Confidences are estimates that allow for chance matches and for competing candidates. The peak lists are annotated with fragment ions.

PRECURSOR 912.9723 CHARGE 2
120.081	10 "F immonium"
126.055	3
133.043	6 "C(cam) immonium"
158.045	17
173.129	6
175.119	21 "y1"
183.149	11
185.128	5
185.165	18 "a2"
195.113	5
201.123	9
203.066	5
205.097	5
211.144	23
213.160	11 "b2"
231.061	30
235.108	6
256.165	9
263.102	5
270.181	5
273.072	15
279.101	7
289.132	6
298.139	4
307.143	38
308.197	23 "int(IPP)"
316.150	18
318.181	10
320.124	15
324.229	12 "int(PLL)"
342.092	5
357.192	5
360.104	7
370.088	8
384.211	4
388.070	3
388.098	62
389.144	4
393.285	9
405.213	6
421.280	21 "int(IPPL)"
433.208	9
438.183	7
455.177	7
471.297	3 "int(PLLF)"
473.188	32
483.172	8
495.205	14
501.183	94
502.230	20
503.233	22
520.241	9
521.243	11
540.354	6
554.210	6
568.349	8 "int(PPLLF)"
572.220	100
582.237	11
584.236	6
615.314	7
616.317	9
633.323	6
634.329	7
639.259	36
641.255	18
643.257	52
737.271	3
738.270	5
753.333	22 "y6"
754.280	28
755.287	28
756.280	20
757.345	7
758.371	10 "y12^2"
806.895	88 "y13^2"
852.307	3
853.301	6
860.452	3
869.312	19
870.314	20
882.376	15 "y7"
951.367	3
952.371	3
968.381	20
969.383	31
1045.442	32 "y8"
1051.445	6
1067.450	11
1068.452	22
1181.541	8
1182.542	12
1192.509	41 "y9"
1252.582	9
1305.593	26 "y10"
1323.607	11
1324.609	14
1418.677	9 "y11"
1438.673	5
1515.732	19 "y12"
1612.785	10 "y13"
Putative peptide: VIPPLLFYEGC[Carbamidomethyl]VFDR - confident
Formula: C87H129N19O22S
Monoisotopic mass: 1823.9280 Da
Precursor mass error: +1.1 ppm
Protein match: Mucin-5AC (MUC5AC, P98088)
Species: Homo sapiens
Precursor neutral mass: 1823.930 Da
Cleavage: one end was not made by the enzyme
Residues the ladder does not order: V1-I2, G10-D14

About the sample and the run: Organism: Homo sapiens. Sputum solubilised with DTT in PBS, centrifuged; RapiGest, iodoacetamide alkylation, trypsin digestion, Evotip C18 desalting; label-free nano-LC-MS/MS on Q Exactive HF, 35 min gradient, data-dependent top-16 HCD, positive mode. Experimental condition: material: sputum. The peptides come from proteins digested with trypsin. The spectra were recorded on Q Exactive HF.